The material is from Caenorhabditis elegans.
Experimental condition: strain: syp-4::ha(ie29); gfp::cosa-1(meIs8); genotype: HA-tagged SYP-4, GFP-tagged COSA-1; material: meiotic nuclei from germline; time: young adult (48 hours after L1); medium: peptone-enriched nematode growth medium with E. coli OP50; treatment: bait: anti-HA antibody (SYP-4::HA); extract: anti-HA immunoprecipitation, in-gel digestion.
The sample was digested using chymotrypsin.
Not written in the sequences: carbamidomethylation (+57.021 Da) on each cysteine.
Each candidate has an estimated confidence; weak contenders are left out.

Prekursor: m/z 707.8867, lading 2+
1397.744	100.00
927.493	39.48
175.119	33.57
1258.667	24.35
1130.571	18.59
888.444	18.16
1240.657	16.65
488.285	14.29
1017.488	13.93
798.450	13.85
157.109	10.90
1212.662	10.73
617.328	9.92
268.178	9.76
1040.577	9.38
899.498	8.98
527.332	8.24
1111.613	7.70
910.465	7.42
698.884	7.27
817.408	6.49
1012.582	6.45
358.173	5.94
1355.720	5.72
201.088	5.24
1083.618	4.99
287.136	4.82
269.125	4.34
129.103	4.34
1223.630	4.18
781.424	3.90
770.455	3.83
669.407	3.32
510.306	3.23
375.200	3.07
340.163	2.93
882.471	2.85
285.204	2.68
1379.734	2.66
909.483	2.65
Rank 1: RKIEAAEEIAER [99%]
PTMs: none
Theoretical neutral mass: 1413.7576 Da
Explained intensity: 74%
Backbone bonds with an ion: 11 of 11
Source protein: Mitochondrial prohibitin complex protein 1 (phb-1, Q9BKU4)
Protein positions: 242-253
Species: Caenorhabditis elegans
Termini: one end was not made by the enzyme
Peaks accounted for:
mz,ion
927.493,b8
175.119,y1
1258.667,y11
1130.571,y10
888.444,y8
1240.657,b11
488.285,y4
1017.488,y9
798.450,b7
157.109,y1-H2O
1212.662,a11
617.328,y5
268.178,b2-NH3
1040.577,b9
899.498,a8
527.332,b4
1111.613,b10
910.465,b8-NH3
698.884,p-H2O++
817.408,y7
1012.582,a9
358.173,y3-NH3
201.088,int EA
1083.618,a10
287.136,y2-NH3
1223.630,b11-NH3
781.424,b7-NH3
770.455,a7
669.407,b6
510.306,b4-NH3
375.200,y3
285.204,b2
909.483,b8-H2O